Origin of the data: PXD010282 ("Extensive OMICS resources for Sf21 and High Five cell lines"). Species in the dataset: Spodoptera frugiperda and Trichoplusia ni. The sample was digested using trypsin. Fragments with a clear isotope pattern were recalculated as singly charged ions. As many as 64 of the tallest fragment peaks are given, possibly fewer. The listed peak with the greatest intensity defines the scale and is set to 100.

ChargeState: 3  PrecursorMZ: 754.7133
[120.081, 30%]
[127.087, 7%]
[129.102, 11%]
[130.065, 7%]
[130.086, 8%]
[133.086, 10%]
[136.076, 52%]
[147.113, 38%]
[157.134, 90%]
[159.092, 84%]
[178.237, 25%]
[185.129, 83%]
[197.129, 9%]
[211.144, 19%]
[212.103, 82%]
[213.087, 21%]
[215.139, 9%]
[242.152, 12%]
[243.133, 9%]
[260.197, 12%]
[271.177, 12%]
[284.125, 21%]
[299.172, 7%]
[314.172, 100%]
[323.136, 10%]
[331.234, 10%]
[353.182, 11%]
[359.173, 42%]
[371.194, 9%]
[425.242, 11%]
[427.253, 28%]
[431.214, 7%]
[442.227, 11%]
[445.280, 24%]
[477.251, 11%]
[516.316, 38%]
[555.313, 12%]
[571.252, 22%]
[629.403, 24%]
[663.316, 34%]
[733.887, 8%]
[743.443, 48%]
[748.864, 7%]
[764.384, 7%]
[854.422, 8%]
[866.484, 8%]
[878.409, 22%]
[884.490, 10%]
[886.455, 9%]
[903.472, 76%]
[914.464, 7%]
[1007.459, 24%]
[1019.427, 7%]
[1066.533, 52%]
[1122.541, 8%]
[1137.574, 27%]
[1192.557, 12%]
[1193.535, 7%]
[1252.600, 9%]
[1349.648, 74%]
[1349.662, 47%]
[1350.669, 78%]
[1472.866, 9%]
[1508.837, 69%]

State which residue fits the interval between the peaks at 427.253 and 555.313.
Taking the difference yields 128.060, in agreement with glutamine (Q), residue mass 128.059.

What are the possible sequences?
AIELQPNFPDAYC(+57.02)NLANALK
How sure: firm

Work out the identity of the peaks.
| m/z | ion |
|---|---|
| 147.113 | y1 |
| 260.197 | y2 |
| 331.234 | y3 |
| 445.280 | y4 |
| 516.316 | y5 |
| 629.403 | y6 |
| 743.443 | y7 |
| 903.472 | y8 |
| 1066.533 | y9 |
| 1137.574 | y10 |
| 1252.600 | y11 |
| 1349.648 | y12 |
| 748.864 | y13(2+) |
| 854.422 | y15(2+) |
| 185.129 | b2 |
| 314.172 | b3 |
| 427.253 | b4 |
| 555.313 | b5 |
| 129.102 | y1-18 |
| 130.086 | y1-17 |
| 886.455 | y8-17 |
| 157.134 | a2 |
| 212.103 | internal PN |
| 213.087 | internal PD |
| 215.139 | internal IE-28 |
| 242.152 | internal LQ |
| 243.133 | internal IE |
| 284.125 | internal PDA |
| 299.172 | internal NLA |
| 353.182 | internal ELQ-18 |
| 359.173 | internal PNF |
| 371.194 | internal ELQ |
| 571.252 | internal PNFPD |
| 120.081 | F immonium |
| 136.076 | Y immonium |

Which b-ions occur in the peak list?
b2, b3, b4 and b5.